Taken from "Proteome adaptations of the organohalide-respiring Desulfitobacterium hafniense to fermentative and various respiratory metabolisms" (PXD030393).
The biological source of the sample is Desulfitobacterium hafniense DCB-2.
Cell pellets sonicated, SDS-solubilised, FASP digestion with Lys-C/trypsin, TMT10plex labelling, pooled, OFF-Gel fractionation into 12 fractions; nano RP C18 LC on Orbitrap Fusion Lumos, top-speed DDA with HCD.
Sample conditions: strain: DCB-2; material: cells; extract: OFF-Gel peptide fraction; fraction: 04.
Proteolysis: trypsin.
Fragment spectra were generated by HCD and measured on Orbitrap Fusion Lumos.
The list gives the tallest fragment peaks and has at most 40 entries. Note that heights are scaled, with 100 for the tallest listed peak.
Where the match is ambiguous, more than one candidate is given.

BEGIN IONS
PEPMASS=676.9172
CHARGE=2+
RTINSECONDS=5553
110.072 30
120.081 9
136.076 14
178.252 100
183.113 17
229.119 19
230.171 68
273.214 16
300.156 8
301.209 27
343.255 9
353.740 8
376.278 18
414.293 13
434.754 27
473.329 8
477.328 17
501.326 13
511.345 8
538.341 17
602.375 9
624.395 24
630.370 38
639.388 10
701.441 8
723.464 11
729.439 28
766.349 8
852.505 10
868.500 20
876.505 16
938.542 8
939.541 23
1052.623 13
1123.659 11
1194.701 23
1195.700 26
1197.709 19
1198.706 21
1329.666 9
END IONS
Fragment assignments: immonium F 120.081, cleaved tag 230.171, a1+ 273.214, b1+ 301.209, y1+ 376.278, b2+ 414.293, a3+ 473.329, y2+ 477.328, b3+ 501.326, a4+ 602.375, y3+ 624.395, b4+ 630.370, a5+ 701.441, y4+ 723.464, b5+ 729.439, y5+ 852.505, b6+ 876.505, y6+ 939.541, y7+ 1052.623
Putative peptide: [TMT6plex]-ALSEVFTK[TMT6plex] [99%]
Molecular formula: C57[13C]8H107N11[15N]2O17
Theoretical neutral mass: 1351.8117 Da
Mass error: +6.0 ppm
Bonds covered: 7 of 7
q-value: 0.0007
Protein: Formate--tetrahydrofolate ligase 1 (fhs1, Q251P8)
Location: 404-411
Measured neutral mass: 1351.820 Da
Cleavage: one end was not made by the enzyme
Residues the ladder does not order: none